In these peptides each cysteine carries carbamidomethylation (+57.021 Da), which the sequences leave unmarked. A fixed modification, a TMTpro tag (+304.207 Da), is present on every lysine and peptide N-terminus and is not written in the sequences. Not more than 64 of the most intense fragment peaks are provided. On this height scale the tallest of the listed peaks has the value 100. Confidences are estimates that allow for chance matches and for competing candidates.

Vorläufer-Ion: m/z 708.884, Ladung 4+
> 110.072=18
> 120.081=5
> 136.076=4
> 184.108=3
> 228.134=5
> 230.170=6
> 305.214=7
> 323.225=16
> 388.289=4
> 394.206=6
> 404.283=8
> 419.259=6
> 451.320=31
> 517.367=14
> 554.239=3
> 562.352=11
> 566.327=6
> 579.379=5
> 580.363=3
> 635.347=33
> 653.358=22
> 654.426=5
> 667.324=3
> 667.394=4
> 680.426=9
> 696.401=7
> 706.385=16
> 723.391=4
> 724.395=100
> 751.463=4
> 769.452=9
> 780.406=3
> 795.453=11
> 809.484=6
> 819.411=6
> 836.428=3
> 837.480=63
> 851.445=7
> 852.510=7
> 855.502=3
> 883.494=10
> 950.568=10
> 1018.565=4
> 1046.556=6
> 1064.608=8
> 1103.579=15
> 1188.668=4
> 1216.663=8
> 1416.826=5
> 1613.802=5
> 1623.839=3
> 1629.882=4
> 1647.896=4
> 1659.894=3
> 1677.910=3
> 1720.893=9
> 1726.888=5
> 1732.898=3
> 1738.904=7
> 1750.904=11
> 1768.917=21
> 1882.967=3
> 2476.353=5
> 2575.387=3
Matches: not identified
Precursor neutral mass: 2831.507 Da

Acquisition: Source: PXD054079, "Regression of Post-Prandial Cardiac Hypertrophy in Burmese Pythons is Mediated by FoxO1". Origin (species): Python bivittatus. Recorded for this sample: material: heart ventricle tissue; mixed: pooled feeding timepoints (TMT multiplex). The proteins were cleaved with trypsin. Instrument: Q Exactive HF-X. The software merged each recognised isotope cluster into one peak at charge 1.